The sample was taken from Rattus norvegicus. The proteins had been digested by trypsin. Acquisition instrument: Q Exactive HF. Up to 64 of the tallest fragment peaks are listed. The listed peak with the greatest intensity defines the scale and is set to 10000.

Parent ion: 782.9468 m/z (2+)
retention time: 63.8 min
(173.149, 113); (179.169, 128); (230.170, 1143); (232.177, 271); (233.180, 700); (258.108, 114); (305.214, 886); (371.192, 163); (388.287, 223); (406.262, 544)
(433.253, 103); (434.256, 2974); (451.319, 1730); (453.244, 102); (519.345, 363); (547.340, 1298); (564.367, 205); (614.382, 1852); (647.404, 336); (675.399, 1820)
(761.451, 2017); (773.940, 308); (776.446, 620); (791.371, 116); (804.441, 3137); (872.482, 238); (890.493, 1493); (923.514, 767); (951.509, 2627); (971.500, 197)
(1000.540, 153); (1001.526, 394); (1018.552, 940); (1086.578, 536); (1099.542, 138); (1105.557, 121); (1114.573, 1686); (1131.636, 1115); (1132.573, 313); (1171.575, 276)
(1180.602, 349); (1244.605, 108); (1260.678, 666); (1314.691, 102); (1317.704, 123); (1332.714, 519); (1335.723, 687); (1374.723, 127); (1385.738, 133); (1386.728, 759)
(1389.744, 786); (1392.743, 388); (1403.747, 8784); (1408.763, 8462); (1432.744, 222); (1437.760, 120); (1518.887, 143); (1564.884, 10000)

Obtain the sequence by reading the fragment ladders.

Taking the precursor at m/z 782.9468 with its charge of 2+, we get a neutral mass of 1563.879 Da.

We read the y series from the C-terminus, starting from water plus a proton (19.018):
y1 451.319: +432.301 = K(+304.21)
y2 614.382: +163.063 = Y
y3 761.451: +147.069 = F
y4 890.493: +129.042 = E
y5 1018.552: +128.059 = Q
y6 1131.636: +113.084 = L/I
Subtract the last y ion from the whole peptide (MH+): 433.25 = E with the terminal +304.21

Reading from the N-terminal end, the b series starts at a proton (1.007):
b1 434.256: +433.249 = E with the terminal +304.21
b2 547.340: +113.084 = L/I
b3 675.399: +128.059 = Q
b4 804.441: +129.042 = E
b5 951.509: +147.068 = F
b6 1114.573: +163.064 = Y
Final b -> MH+ less water: 432.30 = K(+304.21)

For the matched peptide, [TMTpro]-ELQEFYK[TMTpro], the calculated mass is 1563.879 Da. These steps cannot tell L from I.

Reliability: 0.99
Peak identities:
451.319,y1
614.382,y2
761.451,y3
890.493,y4
1018.552,y5
1131.636,y6
434.256,b1
547.340,b2
675.399,b3
804.441,b4
951.509,b5
1114.573,b6
872.482,y4-H2O
1000.540,y5-H2O
1001.526,y5-NH3
406.262,a1
519.345,a2
647.404,a3
776.446,a4
923.514,a5
1086.578,a6
773.940,parent-H2O(2+)
1564.884,parent
371.192,int LQE
305.214,cleaved tag